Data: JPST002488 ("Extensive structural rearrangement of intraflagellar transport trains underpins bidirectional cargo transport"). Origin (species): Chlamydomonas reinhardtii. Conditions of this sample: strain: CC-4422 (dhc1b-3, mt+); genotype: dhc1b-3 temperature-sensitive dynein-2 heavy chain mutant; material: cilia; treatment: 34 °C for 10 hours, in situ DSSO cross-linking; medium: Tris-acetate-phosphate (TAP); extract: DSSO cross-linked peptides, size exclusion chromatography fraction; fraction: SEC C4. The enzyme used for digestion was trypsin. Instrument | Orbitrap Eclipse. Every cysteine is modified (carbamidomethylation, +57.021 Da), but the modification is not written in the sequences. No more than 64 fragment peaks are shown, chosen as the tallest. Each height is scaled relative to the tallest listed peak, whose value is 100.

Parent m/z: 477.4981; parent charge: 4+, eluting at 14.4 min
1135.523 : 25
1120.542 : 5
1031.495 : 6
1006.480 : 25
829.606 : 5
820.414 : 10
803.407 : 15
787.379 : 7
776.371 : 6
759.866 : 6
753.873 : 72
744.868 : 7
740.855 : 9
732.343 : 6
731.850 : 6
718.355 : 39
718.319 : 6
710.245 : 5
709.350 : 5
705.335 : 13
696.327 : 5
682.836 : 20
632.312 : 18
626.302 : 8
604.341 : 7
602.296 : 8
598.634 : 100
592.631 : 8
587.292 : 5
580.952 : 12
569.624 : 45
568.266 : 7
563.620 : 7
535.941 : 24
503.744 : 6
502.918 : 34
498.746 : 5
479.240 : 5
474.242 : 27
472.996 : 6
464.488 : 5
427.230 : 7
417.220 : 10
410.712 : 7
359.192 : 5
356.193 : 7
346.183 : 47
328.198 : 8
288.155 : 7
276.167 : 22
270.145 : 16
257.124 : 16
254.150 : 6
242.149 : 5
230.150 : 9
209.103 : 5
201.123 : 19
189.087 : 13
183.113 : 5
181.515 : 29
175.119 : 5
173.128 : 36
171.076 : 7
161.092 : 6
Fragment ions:
161.092: internal-ST-CO
171.076: internal-ST-H2O
173.128: a_2
175.119: y_1
183.113: b_2-H2O
189.087: internal-ST
201.123: b_2
230.150: internal-TK
242.149: internal-VAA
270.145: internal-STV-H2O
276.167: y_2
288.155: internal-STV
359.192: internal-TKE
410.712: y_7 2+
472.996: parent-H2O 4+
479.240: y_13 3+
502.918: y_14 3+
503.744: y_9 2+
535.941: y_15 3+
568.266: y_10 2+
569.624: y_16 3+
598.634: y_17 3+
604.341: y_5
632.312: y_11 2+
682.836: y_12 2+
709.350: y_13-H2O 2+
718.355: y_13 2+
744.868: y_14-H2O 2+
753.873: y_14 2+
803.407: y_15 2+
820.414: y_7
1006.480: y_9
1135.523: y_10
Peptide matches:
- ISTVAATKEGESEKAETR | confident
Formula: C78H135N23O32 | Share of listed intensity explained: 67% | Bond coverage: 13 of 17 | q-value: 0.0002 | Taxon: Chlamydomonas reinhardtii
Probably co-isolated: GAAGVAAGTGAGAHAAGGQGAGGGR (4+, m/z 477.49): b_4 257.124, y_4 346.183, b_5 356.193, y_5 417.220, b_6 427.230, y_6 474.242, y_7 602.296, y_10 787.379